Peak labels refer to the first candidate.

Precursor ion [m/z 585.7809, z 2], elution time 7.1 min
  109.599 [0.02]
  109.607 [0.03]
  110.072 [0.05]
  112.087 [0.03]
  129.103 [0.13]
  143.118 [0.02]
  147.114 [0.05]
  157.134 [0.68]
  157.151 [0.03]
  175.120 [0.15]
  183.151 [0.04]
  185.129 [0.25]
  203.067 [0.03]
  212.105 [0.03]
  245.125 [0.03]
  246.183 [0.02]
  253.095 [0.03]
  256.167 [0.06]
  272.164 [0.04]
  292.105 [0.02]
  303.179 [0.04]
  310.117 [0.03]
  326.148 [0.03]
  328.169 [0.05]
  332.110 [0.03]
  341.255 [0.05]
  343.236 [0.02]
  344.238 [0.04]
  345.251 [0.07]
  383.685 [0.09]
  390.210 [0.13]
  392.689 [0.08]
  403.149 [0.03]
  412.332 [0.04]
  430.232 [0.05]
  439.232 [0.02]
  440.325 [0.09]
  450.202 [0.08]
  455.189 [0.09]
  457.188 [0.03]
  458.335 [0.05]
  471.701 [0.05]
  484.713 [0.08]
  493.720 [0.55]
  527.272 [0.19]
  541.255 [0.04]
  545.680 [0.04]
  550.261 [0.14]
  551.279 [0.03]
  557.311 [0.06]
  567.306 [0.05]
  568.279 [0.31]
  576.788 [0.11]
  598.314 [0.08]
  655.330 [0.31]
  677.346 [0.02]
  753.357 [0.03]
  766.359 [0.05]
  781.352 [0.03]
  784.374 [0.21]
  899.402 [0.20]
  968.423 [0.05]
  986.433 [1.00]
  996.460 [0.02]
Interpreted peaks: y1 +R 175.120; y2 +Q 303.179; y3 +S 390.210; y4 +H 527.272; y5 +A 598.314; y6 +G 655.330; y6(2+) 328.169; y7 +E 784.374; y7(2+) 392.689; y8 +D 899.402; y8(2+) 450.202; y9 +S 986.433; y9(2+) 493.720; y10(2+) +I 550.261; b2 +AI 185.129; b3 +S 272.164; b8 781.352; y7-H2O 766.359; y7-H2O(2+) 383.685; y9-H2O 968.423; y9-H2O(2+) 484.713; y10-H2O(2+) 541.255; a2 157.134; a8 753.357; internal SD 203.067; internal SDE 332.110; Imm-H 110.072; Imm-R-NH3 112.087
Call: AISDEGAHSQR [0.99]
Error: +4.0 ppm
Cleavages seen: 10 of 10
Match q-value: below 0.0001
Protein match: GTP cyclohydrolase FolE2 (folE2, Q727G3)
Location: 150-160
Organism: Nitratidesulfovibrio vulgaris

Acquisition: The study's record names Nitratidesulfovibrio vulgaris str. Hildenborough and Methanococcus maripaludis S2. The sample: material: whole cells; medium: CCMA medium, anaerobic, 37 °C; time: stationary phase. Proteolysis: trypsin. The measurements used Orbitrap Exploris 480 as the mass spectrometer and HCD for fragmentation.